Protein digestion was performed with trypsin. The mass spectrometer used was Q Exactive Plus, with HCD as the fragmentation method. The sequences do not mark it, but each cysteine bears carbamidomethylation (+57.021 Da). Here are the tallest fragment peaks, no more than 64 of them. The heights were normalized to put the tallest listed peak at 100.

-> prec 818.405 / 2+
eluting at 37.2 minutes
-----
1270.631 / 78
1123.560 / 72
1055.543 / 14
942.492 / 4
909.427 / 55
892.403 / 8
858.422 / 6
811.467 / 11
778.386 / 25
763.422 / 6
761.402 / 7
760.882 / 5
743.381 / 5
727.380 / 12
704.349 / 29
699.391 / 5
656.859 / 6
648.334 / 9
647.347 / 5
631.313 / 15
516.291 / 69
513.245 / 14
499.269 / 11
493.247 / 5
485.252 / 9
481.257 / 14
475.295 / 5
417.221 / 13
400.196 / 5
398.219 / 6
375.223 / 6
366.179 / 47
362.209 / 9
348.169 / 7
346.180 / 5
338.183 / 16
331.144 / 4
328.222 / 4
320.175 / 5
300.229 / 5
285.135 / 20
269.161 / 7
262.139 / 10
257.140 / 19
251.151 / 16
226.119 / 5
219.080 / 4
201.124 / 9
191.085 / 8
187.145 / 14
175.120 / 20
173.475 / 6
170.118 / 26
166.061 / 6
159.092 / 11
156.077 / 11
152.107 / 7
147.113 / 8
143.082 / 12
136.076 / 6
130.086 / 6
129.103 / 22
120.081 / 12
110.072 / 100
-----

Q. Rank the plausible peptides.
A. DLHFK(hib)MFDVGGQR, 90%

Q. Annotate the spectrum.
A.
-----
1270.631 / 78 y10
1123.560 / 72 y9
1055.543 / 14 unknown
942.492 / 4 unknown
909.427 / 55 y8
892.403 / 8 y8-NH3
858.422 / 6 b6
811.467 / 11 unknown
778.386 / 25 y7
763.422 / 6 unknown
761.402 / 7 unknown
760.882 / 5 unknown
743.381 / 5 unknown
727.380 / 12 b5
704.349 / 29 y11++
699.391 / 5 unknown
656.859 / 6 unknown
648.334 / 9 unknown
647.347 / 5 unknown
631.313 / 15 y6
516.291 / 69 y5
513.245 / 14 b4
499.269 / 11 y5-NH3
493.247 / 5 FK(hib)M internal
485.252 / 9 a4
481.257 / 14 unknown
475.295 / 5 unknown
417.221 / 13 y4
400.196 / 5 y4-NH3
398.219 / 6 LHF internal
375.223 / 6 unknown
366.179 / 47 b3
362.209 / 9 FK(hib) internal
348.169 / 7 b3-H2O
346.180 / 5 K(hib)M internal
338.183 / 16 a3
331.144 / 4 unknown
328.222 / 4 unknown
320.175 / 5 unknown
300.229 / 5 unknown
285.135 / 20 HF internal
269.161 / 7 unknown
262.139 / 10 unknown
257.140 / 19 HF-CO internal
251.151 / 16 LH internal
226.119 / 5 unknown
219.080 / 4 unknown
201.124 / 9 a2
191.085 / 8 unknown
187.145 / 14 unknown
175.120 / 20 y1
173.475 / 6 unknown
170.118 / 26 unknown
166.061 / 6 unknown
159.092 / 11 unknown
156.077 / 11 unknown
152.107 / 7 unknown
147.113 / 8 unknown
143.082 / 12 unknown
136.076 / 6 unknown
130.086 / 6 unknown
129.103 / 22 unknown
120.081 / 12 Imm-F
110.072 / 100 Imm-H
-----